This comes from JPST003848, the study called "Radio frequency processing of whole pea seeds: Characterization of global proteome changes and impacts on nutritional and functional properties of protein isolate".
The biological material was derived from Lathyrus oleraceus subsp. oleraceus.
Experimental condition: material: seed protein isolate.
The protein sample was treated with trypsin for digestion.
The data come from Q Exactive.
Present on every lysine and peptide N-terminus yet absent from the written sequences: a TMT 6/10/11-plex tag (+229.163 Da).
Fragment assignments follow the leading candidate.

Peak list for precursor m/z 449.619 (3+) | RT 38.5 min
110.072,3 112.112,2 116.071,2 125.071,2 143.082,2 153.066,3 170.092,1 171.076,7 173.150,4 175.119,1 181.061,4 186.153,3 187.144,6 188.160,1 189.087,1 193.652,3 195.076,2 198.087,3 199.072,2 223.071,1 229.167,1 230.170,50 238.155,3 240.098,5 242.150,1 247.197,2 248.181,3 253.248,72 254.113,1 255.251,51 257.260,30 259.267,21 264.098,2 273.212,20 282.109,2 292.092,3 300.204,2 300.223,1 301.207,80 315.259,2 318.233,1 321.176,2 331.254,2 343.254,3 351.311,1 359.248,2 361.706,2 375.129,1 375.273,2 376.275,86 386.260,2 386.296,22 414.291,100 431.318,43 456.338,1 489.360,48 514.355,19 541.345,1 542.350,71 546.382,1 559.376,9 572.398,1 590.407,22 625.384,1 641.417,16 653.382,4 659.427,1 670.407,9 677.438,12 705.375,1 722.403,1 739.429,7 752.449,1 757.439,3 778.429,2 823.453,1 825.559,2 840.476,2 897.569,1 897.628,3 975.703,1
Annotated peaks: 171.08 (int. ST-H2O), 189.09 (int. ST), 230.17 (tag ion), 242.15 (int. LQ), 273.21 (a1), 301.21 (b1), 359.25 (y1-NH3), 376.28 (y1), 386.30 (a2), 414.29 (b2), 489.36 (y2), 514.36 (a3), 542.35 (b3), 572.40 (y3-H2O), 590.41 (y3), 653.38 (b4-NH3), 659.43 (y4-H2O), 670.41 (b4), 677.44 (y4), 739.43 (b5-H2O), 757.44 (b5), 840.48 (b6-H2O)
Peptide call: ALQQSTLK
P(correct): 0.99
Theoretical neutral mass: 1345.8335 Da; Explained intensity: 62%; Bond coverage: 7 of 7; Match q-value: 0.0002; Precursor neutral mass: 1345.835 Da; Order taken from the database: none